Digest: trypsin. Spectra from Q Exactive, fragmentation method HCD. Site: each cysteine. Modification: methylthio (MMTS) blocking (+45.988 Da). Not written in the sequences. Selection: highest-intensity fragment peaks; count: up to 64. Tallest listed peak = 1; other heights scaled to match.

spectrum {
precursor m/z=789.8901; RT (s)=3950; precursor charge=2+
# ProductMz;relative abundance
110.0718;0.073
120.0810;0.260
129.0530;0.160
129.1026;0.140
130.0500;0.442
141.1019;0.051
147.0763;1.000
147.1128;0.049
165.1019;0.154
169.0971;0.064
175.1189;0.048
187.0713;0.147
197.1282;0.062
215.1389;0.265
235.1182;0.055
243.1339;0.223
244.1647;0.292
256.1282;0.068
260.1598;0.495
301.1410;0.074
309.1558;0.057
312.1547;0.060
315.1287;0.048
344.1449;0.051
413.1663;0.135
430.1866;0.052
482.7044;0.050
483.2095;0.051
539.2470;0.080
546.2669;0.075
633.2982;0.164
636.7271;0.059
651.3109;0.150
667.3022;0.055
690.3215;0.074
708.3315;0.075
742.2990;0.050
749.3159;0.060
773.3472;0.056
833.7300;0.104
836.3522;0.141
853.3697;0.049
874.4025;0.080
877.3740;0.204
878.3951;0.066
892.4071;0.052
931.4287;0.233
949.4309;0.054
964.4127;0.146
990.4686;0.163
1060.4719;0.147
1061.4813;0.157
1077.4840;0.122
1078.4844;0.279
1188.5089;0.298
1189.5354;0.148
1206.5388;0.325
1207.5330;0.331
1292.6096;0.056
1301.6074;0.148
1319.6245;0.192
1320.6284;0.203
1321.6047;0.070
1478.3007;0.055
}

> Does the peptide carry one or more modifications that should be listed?
Nope.

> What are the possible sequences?
ELSPHSGPSGEQLIQ (confident)

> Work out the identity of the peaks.
147.0763 is y_1 | 260.1598 is y_2 | 243.1339 is b_2 | 651.3109 is b_6 | 708.3315 is b_7 | 892.4071 is b_9 | 949.4309 is b_10 | 1078.4844 is b_11 | 1206.5388 is b_12 | 1319.6245 is b_13 | 130.0500 is y_1-NH3 | 312.1547 is b_3-H2O | 546.2669 is b_5-H2O | 633.2982 is b_6-H2O | 690.3215 is b_7-H2O | 874.4025 is b_9-H2O | 931.4287 is b_10-H2O | 1060.4719 is b_11-H2O | 1301.6074 is b_13-H2O | 215.1389 is a_2 | 187.0713 is internal GE | 235.1182 is internal PH | 315.1287 is internal GEQ | 110.0718 is imm H | 1061.4813 is b_11-H2O isotope | 1207.5330 is b_12 isotope | 1320.6284 is b_13 isotope